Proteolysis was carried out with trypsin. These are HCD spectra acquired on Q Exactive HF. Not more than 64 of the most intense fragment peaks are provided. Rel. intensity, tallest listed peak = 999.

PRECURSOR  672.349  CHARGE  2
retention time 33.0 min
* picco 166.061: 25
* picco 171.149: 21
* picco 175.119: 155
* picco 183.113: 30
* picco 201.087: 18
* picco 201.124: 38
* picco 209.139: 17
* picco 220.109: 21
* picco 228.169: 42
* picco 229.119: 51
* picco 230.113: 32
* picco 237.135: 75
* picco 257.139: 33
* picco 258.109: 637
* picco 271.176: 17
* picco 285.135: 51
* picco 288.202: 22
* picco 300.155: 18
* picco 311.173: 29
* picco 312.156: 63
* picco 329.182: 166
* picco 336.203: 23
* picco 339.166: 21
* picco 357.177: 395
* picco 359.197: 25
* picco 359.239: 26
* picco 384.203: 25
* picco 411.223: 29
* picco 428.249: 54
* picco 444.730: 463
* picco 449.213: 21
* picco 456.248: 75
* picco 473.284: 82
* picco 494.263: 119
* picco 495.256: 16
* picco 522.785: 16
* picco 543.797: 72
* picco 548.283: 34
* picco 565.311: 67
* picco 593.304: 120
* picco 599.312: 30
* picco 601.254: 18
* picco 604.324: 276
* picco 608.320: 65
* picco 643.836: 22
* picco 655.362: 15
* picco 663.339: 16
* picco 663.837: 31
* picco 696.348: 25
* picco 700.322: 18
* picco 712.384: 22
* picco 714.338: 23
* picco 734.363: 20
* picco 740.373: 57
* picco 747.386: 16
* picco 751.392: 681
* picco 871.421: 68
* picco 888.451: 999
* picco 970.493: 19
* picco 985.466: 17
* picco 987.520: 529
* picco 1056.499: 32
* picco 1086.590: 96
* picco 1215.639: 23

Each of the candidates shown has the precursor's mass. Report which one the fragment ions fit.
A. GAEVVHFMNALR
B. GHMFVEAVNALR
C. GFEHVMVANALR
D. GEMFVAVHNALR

Chosen: A (GAEVVHFMNALR). Matches (b and y ions) = 23 for A, 8 for B, 8 for C and 9 for D.

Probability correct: 0.99
Ion assignments: 175.119 y1 | 201.087 int(AE) | 201.124 int(EV-CO) | 209.139 int(VH-CO) | 229.119 int(EV) | 230.113 a3 | 237.135 int(VH) | 257.139 int(HF-CO) | 258.109 b3 | 271.176 y2-NH3 | 285.135 int(HF) | 288.202 y2 | 300.155 int(AEV) | 329.182 a4 | 336.203 int(VVH) | 339.166 b4-H2O | 357.177 b4 | 359.239 y3 | 384.203 int(VHF) | 428.249 a5 | 444.730 y7++ | 456.248 b5 | 473.284 y4 | 494.263 y8++ | 543.797 y9++ | 565.311 a6 | 593.304 b6 | 599.312 y10-H2O++ | 604.324 y5 | 608.320 y10++ | 643.836 y11++ | 663.339 p-H2O++ | 663.837 p-NH3++ | 734.363 y6-NH3 | 740.373 b7 | 751.392 y6 | 871.421 b8 | 888.451 y7 | 970.493 y8-NH3 | 985.466 b9 | 987.520 y8 | 1056.499 b10 | 1086.590 y9 | 1215.639 y10